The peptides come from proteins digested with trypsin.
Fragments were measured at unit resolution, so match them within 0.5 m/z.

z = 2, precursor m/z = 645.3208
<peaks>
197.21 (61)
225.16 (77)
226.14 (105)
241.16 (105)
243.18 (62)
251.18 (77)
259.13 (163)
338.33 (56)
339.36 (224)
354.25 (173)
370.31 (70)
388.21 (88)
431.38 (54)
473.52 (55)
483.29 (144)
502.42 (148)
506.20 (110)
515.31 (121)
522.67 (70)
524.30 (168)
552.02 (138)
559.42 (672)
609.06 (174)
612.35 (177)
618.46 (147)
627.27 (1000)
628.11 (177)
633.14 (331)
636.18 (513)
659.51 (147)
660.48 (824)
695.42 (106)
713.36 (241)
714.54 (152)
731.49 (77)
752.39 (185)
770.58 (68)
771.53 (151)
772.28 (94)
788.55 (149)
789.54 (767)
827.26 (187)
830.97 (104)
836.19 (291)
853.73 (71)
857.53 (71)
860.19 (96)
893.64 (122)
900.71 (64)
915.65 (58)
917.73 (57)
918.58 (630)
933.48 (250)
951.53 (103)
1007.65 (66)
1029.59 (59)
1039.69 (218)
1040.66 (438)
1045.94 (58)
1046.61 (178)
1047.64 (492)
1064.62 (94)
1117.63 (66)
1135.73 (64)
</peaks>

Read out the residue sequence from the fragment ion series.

The precursor's neutral mass is 1288.627 Da, given m/z 645.3208 and charge 2+.

The y ladder begins at 19.018 (water plus a proton) and is read from the C-terminus:
y(n) 226.14: +207.12 = a gap of unknown composition
y(n) 339.36: +113.22 = L/I
y(n) 502.42: +163.06 = Y
y(n) 559.42: +57.00 = G
y(n) 660.48: +101.06 = T
y(n) 789.54: +129.06 = E
y(n) 918.58: +129.04 = E
y(n) 1047.64: +129.06 = E
The last y ion falls 241.99 short of MH+, which corresponds to tentatively E + L/I, or K/Q + N, order unknown

b ions: N-terminus first, starting mass one proton (1.007):
b2 243.18: +242.17 = tentatively E + L/I, or K/Q + N, order unknown
b(n) 731.49: +488.31 = a gap of unknown composition
b(n) 788.55: +57.06 = G
b(n) 951.53: +162.98 = Y
b(n) 1064.62: +113.09 = L/I
b(n) 1135.73: +71.11 = A
Subtracting water and the last b ion from MH+: 135.89 = a gap of unknown composition

Putting the steps together: [242.17]EEETGYLA[135.89]. This is not a full sequence. I and L are not distinguished.

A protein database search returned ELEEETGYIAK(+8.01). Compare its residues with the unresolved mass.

242.17 Da is EL, whose residues add up to 242.127.
135.89 Da is K(+8.01), whose residues add up to 136.109.
The whole peptide comes to 1288.628 Da, against 1288.627 measured.

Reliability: secure, 99%
Fragment assignments: y6 at 660.48; y7 at 789.54; y5 at 559.42; y8 at 918.58; precursor-H2O^2+ at 636.18; y9 at 1047.64; b8-H2O at 933.48; b6-H2O at 713.36; y3 at 339.36; b9-H2O at 1046.61; b5-H2O at 612.35; b3-H2O at 354.25; y9^2+ at 524.30; y7-H2O at 771.53; b7 at 788.55; y4 at 502.42; b4-H2O at 483.29; y2 at 226.14; b8 at 951.53; b9 at 1064.62; b6 at 731.49; b2-H2O at 225.16; b10-H2O at 1117.63; b10 at 1135.73; b2 at 243.18; y9-H2O at 1029.59